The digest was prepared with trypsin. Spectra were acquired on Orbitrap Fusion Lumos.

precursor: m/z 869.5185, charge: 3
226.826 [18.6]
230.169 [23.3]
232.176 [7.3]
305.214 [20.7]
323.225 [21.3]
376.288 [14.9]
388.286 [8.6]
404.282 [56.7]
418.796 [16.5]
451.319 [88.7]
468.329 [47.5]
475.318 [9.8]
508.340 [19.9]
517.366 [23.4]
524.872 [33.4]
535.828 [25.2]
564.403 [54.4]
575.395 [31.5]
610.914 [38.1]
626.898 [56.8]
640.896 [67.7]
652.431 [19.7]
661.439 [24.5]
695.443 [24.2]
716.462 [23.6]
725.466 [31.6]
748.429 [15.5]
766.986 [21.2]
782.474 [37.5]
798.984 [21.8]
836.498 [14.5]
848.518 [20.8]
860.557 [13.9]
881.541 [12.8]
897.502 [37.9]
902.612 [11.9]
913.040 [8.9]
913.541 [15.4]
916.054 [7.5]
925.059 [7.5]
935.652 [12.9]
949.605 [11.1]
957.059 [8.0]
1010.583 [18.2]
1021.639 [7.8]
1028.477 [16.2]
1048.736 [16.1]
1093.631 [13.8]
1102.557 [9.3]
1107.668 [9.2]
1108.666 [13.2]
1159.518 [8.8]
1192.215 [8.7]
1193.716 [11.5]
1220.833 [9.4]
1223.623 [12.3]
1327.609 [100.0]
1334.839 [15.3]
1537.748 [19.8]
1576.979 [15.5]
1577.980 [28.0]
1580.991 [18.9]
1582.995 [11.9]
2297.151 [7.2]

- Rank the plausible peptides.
  * [TMTpro]-K[TMTpro]VVITATQM[Oxidation]LDSMIK[TMTpro] | secure, 99%

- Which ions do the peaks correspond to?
  - cleaved tag, 305.214
- b2 2+, 418.796
- y1, 451.319
- b3 2+, 468.329
- b4 2+, 524.872
- y2, 564.403
- b5 2+, 575.395
- b6 2+, 610.914
- b7-H2O 2+, 652.431
- b7 2+, 661.439
- y3, 695.443
- b8-H2O 2+, 716.462
- b8 2+, 725.466
- y4, 782.474
- b9 2+, 798.984
- y5, 897.502
- b11 2+, 913.040
- b11 2+ isotope, 913.541
- b3, 935.652
- y6, 1010.583
- b4, 1048.736

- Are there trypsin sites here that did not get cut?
  Uncut after K1; total 1.

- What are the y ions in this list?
  y1, y2, y3, y4, y5 and y6.

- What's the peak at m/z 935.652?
  Assignment for m/z 935.652: b3, i.e. the first 3 residues (KVV), charge 1+.